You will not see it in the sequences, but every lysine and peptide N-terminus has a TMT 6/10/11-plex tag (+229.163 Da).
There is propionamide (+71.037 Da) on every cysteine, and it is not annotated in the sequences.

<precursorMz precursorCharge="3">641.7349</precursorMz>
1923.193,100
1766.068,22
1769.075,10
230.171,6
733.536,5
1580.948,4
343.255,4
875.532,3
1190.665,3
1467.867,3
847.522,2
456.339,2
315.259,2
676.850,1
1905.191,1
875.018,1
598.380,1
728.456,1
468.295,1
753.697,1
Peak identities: whole tag 230.171; a1 315.259; b1 343.255; b2 456.339; y4++ 468.295; y6++ 598.380; b5 728.456; y2 733.536; a6 847.522; b6 875.532; b9 1190.665; y9 1467.867; y10 1580.948; precursor 1923.193
Assignment: IISGQFLSDKK (very high, 99%)
Elemental formula: C80[13C]12H154N17[15N]3O23 | Mass error: +1.0 ppm | Bond coverage: 6 of 10 | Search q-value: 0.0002 | Order taken from the database: S3-Q5, S8-D9

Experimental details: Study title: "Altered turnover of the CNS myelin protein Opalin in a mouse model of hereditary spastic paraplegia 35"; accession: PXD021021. Source species: Mus musculus. The sample: material: brain myelin; mixed conditions: wild type and FA2H knockout at 6, 13 and 17 months. Digested with trypsin. Instrument | LTQ Orbitrap Velos. These are deconvoluted peaks, so an ion of higher charge, the precursor included, can appear at its 1+ m/z.